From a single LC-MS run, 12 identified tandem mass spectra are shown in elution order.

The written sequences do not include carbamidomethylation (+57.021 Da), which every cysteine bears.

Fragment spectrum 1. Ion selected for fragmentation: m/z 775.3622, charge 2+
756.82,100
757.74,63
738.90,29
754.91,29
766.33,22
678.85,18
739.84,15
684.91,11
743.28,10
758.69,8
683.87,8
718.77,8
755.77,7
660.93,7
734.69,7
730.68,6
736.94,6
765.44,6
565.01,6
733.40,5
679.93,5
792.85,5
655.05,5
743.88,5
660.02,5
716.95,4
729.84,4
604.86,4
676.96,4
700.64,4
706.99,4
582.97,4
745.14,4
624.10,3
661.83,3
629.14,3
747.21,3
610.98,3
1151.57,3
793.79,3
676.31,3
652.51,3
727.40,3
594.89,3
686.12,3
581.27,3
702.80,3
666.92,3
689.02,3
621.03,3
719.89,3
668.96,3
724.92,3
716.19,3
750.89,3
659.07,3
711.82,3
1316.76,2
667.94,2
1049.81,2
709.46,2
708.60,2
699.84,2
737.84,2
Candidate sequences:
* ETVTAQSDHTVM[Oxidation]SK [0.90]
Protein: Elongation factor Tu, chloroplastic (CHLRE_12g516200v5, A8JHX9) | Position in protein: 568-581 | Residues whose order the peaks leave open: E1-H9, T10-K14
Fragment annotation: {"581.27": "y5", "766.33": "parent-H2O++", "1151.57": "b11-H2O"}

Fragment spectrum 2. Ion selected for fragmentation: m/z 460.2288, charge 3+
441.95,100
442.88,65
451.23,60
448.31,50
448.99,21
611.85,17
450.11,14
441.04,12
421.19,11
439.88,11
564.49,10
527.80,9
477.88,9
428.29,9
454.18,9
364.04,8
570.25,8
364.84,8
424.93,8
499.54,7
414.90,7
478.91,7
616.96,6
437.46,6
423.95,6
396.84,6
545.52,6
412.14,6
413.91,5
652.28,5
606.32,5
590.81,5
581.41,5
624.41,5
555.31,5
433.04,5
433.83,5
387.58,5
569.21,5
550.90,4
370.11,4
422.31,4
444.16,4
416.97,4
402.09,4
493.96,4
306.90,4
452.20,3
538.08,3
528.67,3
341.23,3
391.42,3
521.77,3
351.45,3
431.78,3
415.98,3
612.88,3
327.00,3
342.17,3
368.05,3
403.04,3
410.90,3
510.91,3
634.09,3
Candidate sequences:
* KAPSGQGTNTFDR [0.90]
Protein: Small ribosomal subunit protein uS10 domain-containing protein (CHLRE_16g660150v5, A0A2K3CTK0) | Position in protein: 69-81 | Residues whose order the peaks leave open: K1-Q6, G7-T8, T10-R13
Fragment annotation: {"421.19": "b9++", "454.18": "parent-H2O+++", "569.21": "b6", "652.28": "y5"}

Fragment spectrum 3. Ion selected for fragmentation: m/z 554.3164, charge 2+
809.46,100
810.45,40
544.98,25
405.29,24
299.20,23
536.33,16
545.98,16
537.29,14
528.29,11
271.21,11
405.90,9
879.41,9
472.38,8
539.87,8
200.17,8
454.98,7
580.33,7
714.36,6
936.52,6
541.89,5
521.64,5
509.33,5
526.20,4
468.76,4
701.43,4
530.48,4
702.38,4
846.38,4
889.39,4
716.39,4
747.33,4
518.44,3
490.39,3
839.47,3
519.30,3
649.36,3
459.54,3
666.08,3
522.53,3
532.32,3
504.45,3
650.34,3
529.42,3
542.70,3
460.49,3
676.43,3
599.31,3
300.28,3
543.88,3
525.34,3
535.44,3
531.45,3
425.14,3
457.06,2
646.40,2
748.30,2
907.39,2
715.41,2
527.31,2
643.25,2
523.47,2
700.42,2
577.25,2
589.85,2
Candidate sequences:
* GAAVPLAPAGGAR [0.99]
Protein: magnesium chelatase (CHLRE_11g477625v5, A0A2K3D8F4) | Position in protein: 299-311 | Residues whose order the peaks leave open: G1-A3, P5-L6, P8-R13
Fragment annotation: {"200.17": "b3", "271.21": "a4", "299.20": "b4", "405.29": "y9++", "509.33": "b6", "528.29": "y6", "529.42": "y6 isotope", "580.33": "b7", "599.31": "y7", "809.46": "y9", "810.45": "y9 isotope"}

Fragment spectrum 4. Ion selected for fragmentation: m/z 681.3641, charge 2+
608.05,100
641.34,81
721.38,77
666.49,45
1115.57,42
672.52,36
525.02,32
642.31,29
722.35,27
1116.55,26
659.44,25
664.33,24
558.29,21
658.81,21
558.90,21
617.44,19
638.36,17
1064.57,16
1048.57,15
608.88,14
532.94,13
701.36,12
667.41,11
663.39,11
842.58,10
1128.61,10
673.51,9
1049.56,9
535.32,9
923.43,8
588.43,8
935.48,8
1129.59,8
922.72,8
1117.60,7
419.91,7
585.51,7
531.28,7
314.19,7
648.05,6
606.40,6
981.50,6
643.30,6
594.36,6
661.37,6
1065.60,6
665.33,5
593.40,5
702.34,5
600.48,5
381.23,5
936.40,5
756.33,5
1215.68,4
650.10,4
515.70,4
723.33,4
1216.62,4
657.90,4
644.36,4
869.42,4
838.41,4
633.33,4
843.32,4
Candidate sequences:
* KGLGHIDPYFSK [0.99]
Protein: UDP-arabinopyranose mutase (EZY11, A2PZC2) | Position in protein: 312-323 | Residues whose order the peaks leave open: G2-H5, P8-Y9, S11-K12
Fragment annotation: {"381.23": "y3", "588.43": "b6-H2O", "606.40": "b6", "617.44": "y11++", "641.34": "y5", "642.31": "y5 isotope", "672.52": "parent-H2O++", "721.38": "b7", "722.35": "b7 isotope", "756.33": "y6", "869.42": "y7", "981.50": "b9", "1128.61": "b10", "1129.59": "b10 isotope"}

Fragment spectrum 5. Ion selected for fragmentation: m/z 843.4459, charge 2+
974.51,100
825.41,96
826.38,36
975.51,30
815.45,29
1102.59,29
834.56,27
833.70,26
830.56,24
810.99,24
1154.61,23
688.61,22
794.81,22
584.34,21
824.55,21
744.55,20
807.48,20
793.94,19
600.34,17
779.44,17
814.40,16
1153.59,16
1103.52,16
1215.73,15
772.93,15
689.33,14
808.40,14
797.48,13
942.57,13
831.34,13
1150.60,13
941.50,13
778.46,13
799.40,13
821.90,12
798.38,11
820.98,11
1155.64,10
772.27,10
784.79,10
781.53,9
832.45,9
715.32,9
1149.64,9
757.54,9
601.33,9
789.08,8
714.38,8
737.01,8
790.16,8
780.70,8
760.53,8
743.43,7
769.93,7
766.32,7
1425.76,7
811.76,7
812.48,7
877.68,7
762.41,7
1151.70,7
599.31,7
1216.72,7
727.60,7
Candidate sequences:
* AAAEQLKPCTLELGGK [0.99]
Protein: Aldehyde dehydrogenase domain-containing protein (CHLRE_12g500150v5, A0A2K3D399) | Position in protein: 291-306 | Residues whose order the peaks leave open: E4-Q5, C9-L13, G14-K16
Fragment annotation: {"584.34": "b6", "737.01": "y13++", "834.56": "parent-H2O++", "877.68": "y8", "974.51": "y9", "975.51": "y9 isotope", "1102.59": "y10", "1103.52": "y10 isotope", "1215.73": "y11", "1216.72": "y11 isotope", "1425.76": "b13"}

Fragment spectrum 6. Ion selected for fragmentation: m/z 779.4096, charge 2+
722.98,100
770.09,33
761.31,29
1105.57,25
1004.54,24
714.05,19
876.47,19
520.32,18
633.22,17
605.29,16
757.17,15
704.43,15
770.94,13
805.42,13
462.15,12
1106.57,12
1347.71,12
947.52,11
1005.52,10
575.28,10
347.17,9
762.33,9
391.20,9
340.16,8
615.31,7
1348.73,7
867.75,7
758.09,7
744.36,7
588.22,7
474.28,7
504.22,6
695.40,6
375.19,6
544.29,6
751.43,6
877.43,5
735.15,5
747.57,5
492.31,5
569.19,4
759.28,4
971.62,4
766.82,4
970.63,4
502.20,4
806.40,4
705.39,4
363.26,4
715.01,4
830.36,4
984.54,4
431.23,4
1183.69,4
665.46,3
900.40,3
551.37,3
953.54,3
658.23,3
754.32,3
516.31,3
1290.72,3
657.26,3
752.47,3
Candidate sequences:
* IPGGQTGAATVMVAER [0.99]
Protein: Fatty acid photodecarboxylase, chloroplastic (FAP, A8JHB7) | Position in protein: 576-591 | Residues whose order the peaks leave open: G4-Q5, A14-R16
Fragment annotation: {"375.19": "y3", "474.28": "y4", "588.22": "y5-NH3", "605.29": "y5", "704.43": "y6", "705.39": "y6 isotope", "714.05": "y15-H2O++", "722.98": "y15++", "770.09": "parent-H2O++", "805.42": "y7", "806.40": "y7 isotope", "876.47": "y8", "877.43": "y8 isotope", "947.52": "y9", "953.54": "b11", "1004.54": "y10", "1005.52": "y10 isotope", "1105.57": "y11", "1106.57": "y11 isotope", "1183.69": "b13", "1290.72": "y13", "1347.71": "y14", "1348.73": "y14 isotope"}

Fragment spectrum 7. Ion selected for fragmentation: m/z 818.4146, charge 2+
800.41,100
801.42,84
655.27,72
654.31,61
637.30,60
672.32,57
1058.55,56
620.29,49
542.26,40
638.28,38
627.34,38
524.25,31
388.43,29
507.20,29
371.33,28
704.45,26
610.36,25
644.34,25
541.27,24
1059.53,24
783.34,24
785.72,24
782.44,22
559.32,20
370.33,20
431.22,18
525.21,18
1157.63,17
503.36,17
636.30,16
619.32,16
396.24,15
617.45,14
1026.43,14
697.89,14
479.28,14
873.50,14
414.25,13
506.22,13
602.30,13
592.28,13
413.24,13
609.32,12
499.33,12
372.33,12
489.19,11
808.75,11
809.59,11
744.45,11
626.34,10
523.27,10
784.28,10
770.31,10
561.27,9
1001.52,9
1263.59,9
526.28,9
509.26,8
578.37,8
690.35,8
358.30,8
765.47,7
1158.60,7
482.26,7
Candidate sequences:
* VSEYVGQEENLGALK [0.90]
Protein: Ubiquitin thioesterase (CHLRE_10g441500v5, A8IIC5) | Position in protein: 40-54 | Residues whose order the peaks leave open: V1-Y4, E9-L11, G12-K15
Fragment annotation: {"370.33": "y4-H2O", "388.43": "y4", "479.28": "b4", "578.37": "b5", "744.45": "y7", "873.50": "y8", "1001.52": "y9", "1058.55": "y10", "1059.53": "y10 isotope", "1157.63": "y11", "1158.60": "y11 isotope"}

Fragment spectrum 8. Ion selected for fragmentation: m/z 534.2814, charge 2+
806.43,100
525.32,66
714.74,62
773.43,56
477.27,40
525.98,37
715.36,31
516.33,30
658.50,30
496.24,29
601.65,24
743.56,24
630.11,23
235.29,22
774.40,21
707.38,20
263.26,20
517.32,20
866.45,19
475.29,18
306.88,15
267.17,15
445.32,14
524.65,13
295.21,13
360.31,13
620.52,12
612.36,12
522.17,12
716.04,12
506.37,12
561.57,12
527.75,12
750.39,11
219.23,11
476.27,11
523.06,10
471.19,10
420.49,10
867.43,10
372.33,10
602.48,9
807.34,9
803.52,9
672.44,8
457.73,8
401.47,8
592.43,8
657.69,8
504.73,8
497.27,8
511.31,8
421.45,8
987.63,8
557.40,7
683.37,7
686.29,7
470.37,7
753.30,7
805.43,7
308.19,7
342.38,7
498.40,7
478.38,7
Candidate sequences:
* YMTDGVLLR [0.90]
Residues whose order the peaks leave open: Y1-M2, G5-V6, L7-R9
Fragment annotation: {"267.17": "a2", "295.21": "b2", "401.47": "y3", "511.31": "b4", "525.32": "parent-H2O++", "557.40": "y5", "672.44": "y6", "773.43": "y7", "774.40": "y7 isotope"}

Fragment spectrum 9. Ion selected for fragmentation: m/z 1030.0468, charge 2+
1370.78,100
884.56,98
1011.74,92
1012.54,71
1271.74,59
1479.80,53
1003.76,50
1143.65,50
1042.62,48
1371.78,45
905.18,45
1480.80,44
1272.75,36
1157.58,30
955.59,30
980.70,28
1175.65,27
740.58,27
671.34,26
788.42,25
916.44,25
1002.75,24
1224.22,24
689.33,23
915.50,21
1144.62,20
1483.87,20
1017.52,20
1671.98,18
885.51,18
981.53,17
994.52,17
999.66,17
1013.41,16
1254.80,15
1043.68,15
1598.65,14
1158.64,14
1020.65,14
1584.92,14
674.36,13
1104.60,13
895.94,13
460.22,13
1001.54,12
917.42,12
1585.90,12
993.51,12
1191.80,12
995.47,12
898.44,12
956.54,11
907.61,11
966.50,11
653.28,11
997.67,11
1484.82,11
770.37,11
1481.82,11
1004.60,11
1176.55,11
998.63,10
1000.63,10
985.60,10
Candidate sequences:
* YSHSTIVQTSAPIELGSLR [0.99]
Protein: NAD-dependent epimerase/dehydratase domain-containing protein (CHLRE_01g019250v5, A8HPS2) | Position in protein: 357-375 | Residues whose order the peaks leave open: Y1-S2, P12-I13, E14-R19
Fragment annotation: {"671.34": "b6-H2O", "674.36": "y6", "689.33": "b6", "770.37": "b7-H2O", "788.42": "b7", "884.56": "y8", "885.51": "y8 isotope", "898.44": "b8-H2O", "905.18": "y17++", "916.44": "b8", "917.42": "b8 isotope", "955.59": "y9", "956.54": "y9 isotope", "1017.52": "b9", "1042.62": "y10", "1043.68": "y10 isotope", "1104.60": "b10", "1143.65": "y11", "1144.62": "y11 isotope", "1157.58": "b11-H2O", "1158.64": "b11-H2O isotope", "1175.65": "b11", "1176.55": "b11 isotope", "1271.74": "y12", "1272.75": "y12 isotope", "1370.78": "y13", "1371.78": "y13 isotope", "1483.87": "y14", "1484.82": "y14 isotope", "1584.92": "y15", "1585.90": "y15 isotope", "1671.98": "y16"}

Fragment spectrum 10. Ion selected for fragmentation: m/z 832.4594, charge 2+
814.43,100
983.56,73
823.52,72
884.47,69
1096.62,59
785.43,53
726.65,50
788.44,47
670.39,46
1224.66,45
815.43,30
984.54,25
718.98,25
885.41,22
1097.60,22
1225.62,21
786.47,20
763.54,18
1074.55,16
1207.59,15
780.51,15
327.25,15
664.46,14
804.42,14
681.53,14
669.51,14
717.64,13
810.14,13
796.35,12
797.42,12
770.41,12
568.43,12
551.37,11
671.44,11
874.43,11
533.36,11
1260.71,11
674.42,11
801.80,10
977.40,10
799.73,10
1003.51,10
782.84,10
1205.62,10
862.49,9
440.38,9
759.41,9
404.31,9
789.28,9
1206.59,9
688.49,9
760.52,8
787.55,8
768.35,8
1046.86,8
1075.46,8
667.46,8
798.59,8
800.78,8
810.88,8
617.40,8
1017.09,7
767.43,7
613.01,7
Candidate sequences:
* VINIQLVVDHETQR [0.99]
Protein: RRM domain-containing protein (CHLRE_02g084750v5, A0A2K3E0V2) | Position in protein: 80-93 | Residues whose order the peaks leave open: V1-I2, T12-R14
Fragment annotation: {"327.25": "b3", "404.31": "y3", "440.38": "b4", "533.36": "y4", "551.37": "b5-NH3", "568.43": "b5", "613.01": "y10++", "664.46": "b6-NH3", "669.51": "y11++", "670.39": "y5", "671.44": "y5 isotope", "681.53": "b6", "726.65": "y12++", "763.54": "b7-NH3", "767.43": "y6-H2O", "768.35": "y6-NH3", "780.51": "b7", "785.43": "y6", "786.47": "y6 isotope", "823.52": "parent-H2O++", "862.49": "b8-NH3", "884.47": "y7", "885.41": "y7 isotope", "983.56": "y8", "984.54": "y8 isotope", "1096.62": "y9", "1097.60": "y9 isotope", "1224.66": "y10", "1225.62": "y10 isotope", "1260.71": "b11"}

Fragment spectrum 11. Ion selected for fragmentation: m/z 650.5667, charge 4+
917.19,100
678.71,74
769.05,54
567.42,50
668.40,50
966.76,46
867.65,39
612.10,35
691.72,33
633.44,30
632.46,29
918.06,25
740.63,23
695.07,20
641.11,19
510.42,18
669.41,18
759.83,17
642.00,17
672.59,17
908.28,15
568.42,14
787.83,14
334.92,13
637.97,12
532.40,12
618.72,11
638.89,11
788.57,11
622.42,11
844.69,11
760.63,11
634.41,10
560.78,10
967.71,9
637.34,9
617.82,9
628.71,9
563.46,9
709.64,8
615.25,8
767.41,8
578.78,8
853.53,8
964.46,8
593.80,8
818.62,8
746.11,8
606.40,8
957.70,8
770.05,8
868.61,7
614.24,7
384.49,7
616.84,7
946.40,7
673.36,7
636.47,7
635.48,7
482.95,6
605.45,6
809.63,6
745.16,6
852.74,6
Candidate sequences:
* ELKDMFAEVGGVDRADVVTGYDGR [0.99]
Protein: Gbp1p (GBP1, Q39568) | Position in protein: 158-181 | Residues whose order the peaks leave open: E1-E8, G11-D16, Y21-R24
Fragment annotation: {"334.92": "y6++", "384.49": "y7++", "482.95": "b8++", "510.42": "y4", "532.40": "b9++", "567.42": "y5", "568.42": "y5 isotope", "612.10": "b17+++", "668.40": "y6", "669.41": "y6 isotope", "678.71": "b19+++", "740.63": "y14++", "767.41": "y7", "769.05": "y15++", "867.65": "b16++", "917.19": "b17++", "957.70": "b18-H2O++", "966.76": "b18++"}

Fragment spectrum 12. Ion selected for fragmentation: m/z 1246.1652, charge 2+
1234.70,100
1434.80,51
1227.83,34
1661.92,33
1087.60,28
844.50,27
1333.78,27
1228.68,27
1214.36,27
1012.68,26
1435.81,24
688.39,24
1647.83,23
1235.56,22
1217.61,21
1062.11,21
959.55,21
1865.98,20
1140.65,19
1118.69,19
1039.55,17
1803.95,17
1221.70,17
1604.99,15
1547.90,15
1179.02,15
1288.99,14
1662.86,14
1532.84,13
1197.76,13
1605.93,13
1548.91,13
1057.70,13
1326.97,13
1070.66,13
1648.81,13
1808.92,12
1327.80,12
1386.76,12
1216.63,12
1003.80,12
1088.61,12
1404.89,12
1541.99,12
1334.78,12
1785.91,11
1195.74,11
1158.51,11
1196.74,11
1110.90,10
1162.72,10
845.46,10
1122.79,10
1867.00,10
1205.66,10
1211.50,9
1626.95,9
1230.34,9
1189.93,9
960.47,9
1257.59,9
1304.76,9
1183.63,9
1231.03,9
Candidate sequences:
* VGVLVGTGM[Oxidation]GGLTVFQDGVSNLVQK [0.99]
Protein: 3-oxoacyl-[acyl-carrier-protein] synthase (CHLRE_11g467723v5, A0A2K3D7U3) | Position in protein: 141-165 | Residues whose order the peaks leave open: V1-V3, G6-T7, G18-V19, S20-K25
Fragment annotation: {"688.39": "y6", "844.50": "y8", "845.46": "y8 isotope", "959.55": "y9", "960.47": "y9 isotope", "1012.68": "y20++", "1039.55": "b12-H2O", "1057.70": "b12", "1062.11": "y21++", "1087.60": "y10", "1088.61": "y10 isotope", "1118.69": "y22++", "1140.65": "b13-H2O", "1158.51": "b13", "1216.63": "y11-H2O", "1217.61": "y11-NH3", "1234.70": "y11", "1235.56": "y11 isotope", "1257.59": "b14", "1333.78": "y12", "1334.78": "y12 isotope", "1386.76": "b15-H2O", "1404.89": "b15", "1434.80": "y13", "1435.81": "y13 isotope", "1532.84": "b16", "1547.90": "y14", "1548.91": "y14 isotope", "1604.99": "y15", "1605.93": "y15 isotope", "1647.83": "b17", "1648.81": "b17 isotope", "1661.92": "y16", "1662.86": "y16 isotope", "1785.91": "b19-H2O", "1803.95": "b19", "1808.92": "y17", "1865.98": "y18", "1867.00": "y18 isotope"}

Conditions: Sample from Chlamydomonas reinhardtii. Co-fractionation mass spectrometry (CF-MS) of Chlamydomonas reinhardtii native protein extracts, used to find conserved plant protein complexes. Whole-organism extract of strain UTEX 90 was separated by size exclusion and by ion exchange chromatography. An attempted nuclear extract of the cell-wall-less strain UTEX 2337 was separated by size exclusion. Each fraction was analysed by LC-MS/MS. Conditions of this sample: run type: fraction series; material: whole cells; fraction: 50. enzyme=trypsin. Which fragmentation method? CID. Fragments were measured at unit resolution, so match them within 0.5 m/z.